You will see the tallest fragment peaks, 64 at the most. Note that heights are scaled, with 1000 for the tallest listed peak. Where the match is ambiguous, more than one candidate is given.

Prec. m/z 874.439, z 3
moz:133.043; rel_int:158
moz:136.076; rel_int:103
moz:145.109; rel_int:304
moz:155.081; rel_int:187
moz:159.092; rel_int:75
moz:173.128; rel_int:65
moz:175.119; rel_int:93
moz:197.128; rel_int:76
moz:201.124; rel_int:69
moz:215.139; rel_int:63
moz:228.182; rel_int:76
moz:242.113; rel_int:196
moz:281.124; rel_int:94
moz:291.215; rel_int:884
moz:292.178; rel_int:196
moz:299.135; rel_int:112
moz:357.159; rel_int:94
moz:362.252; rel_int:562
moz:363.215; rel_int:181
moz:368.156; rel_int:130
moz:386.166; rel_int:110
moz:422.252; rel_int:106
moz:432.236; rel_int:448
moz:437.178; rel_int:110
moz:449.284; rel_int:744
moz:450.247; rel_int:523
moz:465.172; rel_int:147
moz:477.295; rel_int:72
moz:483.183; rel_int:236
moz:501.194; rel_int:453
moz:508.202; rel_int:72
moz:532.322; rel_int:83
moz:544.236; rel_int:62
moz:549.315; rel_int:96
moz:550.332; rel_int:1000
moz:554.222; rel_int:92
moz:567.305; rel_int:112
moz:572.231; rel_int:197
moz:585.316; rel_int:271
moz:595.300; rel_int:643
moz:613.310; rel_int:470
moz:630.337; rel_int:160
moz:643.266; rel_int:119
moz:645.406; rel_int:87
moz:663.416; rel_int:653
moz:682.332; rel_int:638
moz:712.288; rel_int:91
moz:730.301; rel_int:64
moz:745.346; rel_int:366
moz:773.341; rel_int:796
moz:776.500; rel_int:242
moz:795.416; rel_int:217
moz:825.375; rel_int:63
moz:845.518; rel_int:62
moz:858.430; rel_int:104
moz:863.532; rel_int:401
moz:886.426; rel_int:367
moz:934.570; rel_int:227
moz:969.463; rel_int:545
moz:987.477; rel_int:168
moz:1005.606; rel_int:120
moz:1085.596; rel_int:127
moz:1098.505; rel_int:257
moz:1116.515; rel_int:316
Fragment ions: 550.332 = y4+ | 291.215 = y1+ | 773.341 = b5+ | 449.284 = y3+ | 663.416 = y5+ | 595.300 = b4-H2O+ | 362.252 = y2+ | 969.463 = b7-H2O+ | 450.247 = b3+ | 613.310 = b4+ | 501.194 = int(PGSGSD) | 432.236 = b3-H2O+ | 863.532 = y7+ | 886.426 = b6+ | 745.346 = a5+ | 1116.515 = b8+ | 145.109 = whole tag | 585.316 = a4+ | 1098.505 = b8-H2O+ | 776.500 = y6+ | 934.570 = y8+ | 292.178 = b1+ | 242.113 = int(PGS) | 155.081 = int(PG) | 363.215 = b2+ | 987.477 = b7+ | 133.043 = C(cam) immonium | 1005.606 = y9+ | 299.135 = int(PGSG) | 386.166 = int(PGSGS) | 422.252 = a3+ | 858.430 = a6+ | 136.076 = Y immonium | 645.406 = y5-H2O+ | 532.322 = y4-H2O+ | 197.128 = int(LT-H2O) | 201.124 = int(SL) | 173.128 = int(SL-CO) | 215.139 = int(LT) | 845.518 = y7-H2O+
Possible identities:
* (+144.10)-FASYC(+57.02)LTEPGSGSDAASLLTSAK(+144.10) (confidence 0.99)
Modifications: an iTRAQ 4-plex tag on the N-terminus, carbamidomethylation on C5 and an iTRAQ 4-plex tag on K23; Formula: C108[13C]6H181N27[15N]2O39S; Calculated mass: 2620.2934 Da; Bond coverage: 17 of 22; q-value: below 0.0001; Taxon: Mus musculus; Measured neutral mass: 2620.295 Da; Order not fixed by the main ion series: P9-D14

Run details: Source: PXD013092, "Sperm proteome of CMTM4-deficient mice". Source organism: Mus musculus. Sample conditions: material: sperm; itraq mix: Cmtm4 knockout and wild type. The digest was prepared with trypsin. The data come from Q Exactive.